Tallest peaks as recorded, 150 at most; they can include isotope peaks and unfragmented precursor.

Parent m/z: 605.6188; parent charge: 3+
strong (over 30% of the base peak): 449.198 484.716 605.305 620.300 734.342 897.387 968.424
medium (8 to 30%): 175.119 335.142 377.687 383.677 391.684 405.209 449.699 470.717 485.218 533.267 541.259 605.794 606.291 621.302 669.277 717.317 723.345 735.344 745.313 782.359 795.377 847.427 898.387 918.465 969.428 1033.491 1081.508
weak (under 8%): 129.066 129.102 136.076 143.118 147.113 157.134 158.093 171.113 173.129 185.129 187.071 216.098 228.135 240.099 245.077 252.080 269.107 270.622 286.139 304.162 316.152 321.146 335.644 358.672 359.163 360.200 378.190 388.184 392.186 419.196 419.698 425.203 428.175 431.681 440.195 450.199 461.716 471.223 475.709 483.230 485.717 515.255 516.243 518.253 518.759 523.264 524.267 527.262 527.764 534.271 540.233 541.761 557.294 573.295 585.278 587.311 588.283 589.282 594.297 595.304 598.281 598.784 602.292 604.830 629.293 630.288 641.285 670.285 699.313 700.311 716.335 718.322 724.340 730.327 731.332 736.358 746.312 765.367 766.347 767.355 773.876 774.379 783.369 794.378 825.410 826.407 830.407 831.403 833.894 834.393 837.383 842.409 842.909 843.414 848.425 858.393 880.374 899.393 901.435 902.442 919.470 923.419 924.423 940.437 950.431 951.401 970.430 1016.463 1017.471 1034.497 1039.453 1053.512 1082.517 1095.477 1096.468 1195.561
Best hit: MHRDEIDALNSQTER
Confidence: 99%
Other contenders: n/a
Modified residues: none | Chemical formula: C72H119N25O28S | Calculated monoisotopic mass: 1813.8377 Da | Precursor mass error: -1.7 ppm | Neutral mass: 1813.835 Da
Fragment assignments: 157.134 (internal AL-CO), 158.093 (y1-NH3), 175.119 (y1), 185.129 (internal AL), 187.071 (internal DA), 216.098 (internal SQ), 228.135 (internal LN), 245.077 (internal DE), 269.107 (b2), 270.622 (b4 2+), 304.162 (y2), 335.142 (b5 2+), 335.644 (b5 2+ isotope), 358.672 (y6-H2O 2+), 359.163 (y6-NH3 2+), 388.184 (y3-NH3), 391.684 (b6 2+), 392.186 (b6 2+ isotope), 405.209 (y3), 425.203 (b3), 440.195 (b7-H2O 2+), 449.198 (b7 2+), 449.699 (b7 2+ isotope), 450.199 (b7 2+ 2nd isotope), 475.709 (b8-H2O 2+), 484.716 (b8 2+), 485.218 (b8 2+ isotope), 485.717 (b8 2+ 2nd isotope), 515.255 (y4-H2O), 516.243 (y4-NH3), 533.267 (y4), 534.271 (y4 isotope), 540.233 (b4), 541.259 (b9 2+), 541.761 (b9 2+ isotope), 598.281 (b10 2+), 598.784 (b10 2+ isotope), 602.292 (y5-H2O), 620.300 (y5), 621.302 (y5 isotope), 641.285 (a5), 669.277 (b5), 670.285 (b5 isotope), 716.335 (y6-H2O), 717.317 (y6-NH3), 718.322 (y6-NH3 isotope), 734.342 (y6), 735.344 (y6 isotope), 765.367 (y13-NH3 2+), 773.876 (y13 2+), 774.379 (y13 2+ isotope), 782.359 (b6), 783.369 (b6 isotope), 830.407 (y7-NH3), 831.403 (y7-NH3 isotope), 833.894 (y14-NH3 2+), 834.393 (y14-NH3 2+ isotope), 842.409 (y14 2+), 842.909 (y14 2+ isotope), 843.414 (y14 2+ 2nd isotope), 847.427 (y7), 848.425 (y7 isotope), 897.387 (b7), 898.387 (b7 isotope), 899.393 (b7 2nd isotope), 901.435 (y8-NH3), 902.442 (y8-NH3 isotope), 918.465 (y8), 919.470 (y8 isotope), 940.437 (a8), 951.401 (b8-NH3), 968.424 (b8), 969.428 (b8 isotope), 970.430 (b8 2nd isotope), 1016.463 (y9-NH3), 1017.471 (y9-NH3 isotope), 1033.491 (y9), 1034.497 (y9 isotope), 1053.512 (a9), 1081.508 (b9), 1082.517 (b9 isotope), 1195.561 (b10)

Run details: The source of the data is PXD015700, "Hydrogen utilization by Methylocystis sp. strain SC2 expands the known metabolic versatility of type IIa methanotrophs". Source species: Methylocystis hydrogenophila. Sample details: strain: SC2; material: cells. The enzyme used for digestion was trypsin. The measurements were made on Q Exactive.